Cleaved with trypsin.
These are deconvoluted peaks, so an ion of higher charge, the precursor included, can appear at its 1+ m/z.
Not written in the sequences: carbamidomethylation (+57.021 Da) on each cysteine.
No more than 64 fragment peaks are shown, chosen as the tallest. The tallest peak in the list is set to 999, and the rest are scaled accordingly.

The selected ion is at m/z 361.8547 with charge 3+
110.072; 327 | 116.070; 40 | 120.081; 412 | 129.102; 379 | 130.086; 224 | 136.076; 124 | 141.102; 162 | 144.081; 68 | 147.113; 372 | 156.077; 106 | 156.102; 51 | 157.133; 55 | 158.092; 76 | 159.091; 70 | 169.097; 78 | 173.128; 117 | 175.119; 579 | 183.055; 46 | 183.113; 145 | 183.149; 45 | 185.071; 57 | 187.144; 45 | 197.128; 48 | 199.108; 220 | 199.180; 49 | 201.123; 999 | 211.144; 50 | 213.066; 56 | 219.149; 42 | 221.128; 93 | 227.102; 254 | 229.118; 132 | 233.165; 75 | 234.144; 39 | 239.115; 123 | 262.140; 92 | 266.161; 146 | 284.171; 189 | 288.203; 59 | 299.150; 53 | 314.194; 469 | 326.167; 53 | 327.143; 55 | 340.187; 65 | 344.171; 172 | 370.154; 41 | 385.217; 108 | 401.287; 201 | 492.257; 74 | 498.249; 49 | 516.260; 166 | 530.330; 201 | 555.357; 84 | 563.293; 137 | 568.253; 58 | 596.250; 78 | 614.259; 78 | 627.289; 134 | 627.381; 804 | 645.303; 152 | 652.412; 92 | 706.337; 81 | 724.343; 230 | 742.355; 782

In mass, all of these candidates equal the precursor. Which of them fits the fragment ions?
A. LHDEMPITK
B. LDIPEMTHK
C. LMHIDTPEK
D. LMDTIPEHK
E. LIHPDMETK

Answer: B
In terms of matched b and y ions, the counts are 1 for A, 7 for B, 1 for C, 2 for D and 1 for E.

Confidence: high
Labelled peaks: {"y1": 147.11, "y2": 284.17, "y3": 385.22, "y4": 516.26, "y5": 645.30, "y6": 742.36, "b2": 229.12, "y1-18": 129.10, "y1-17": 130.09, "y2-18": 266.16, "y4-18": 498.25, "y5-18": 627.29, "y6-18": 724.34, "a2": 201.12, "internal IPE": 340.19, "internal MTH": 370.15, "internal PEMTH": 596.25, "Imm-H": 110.07}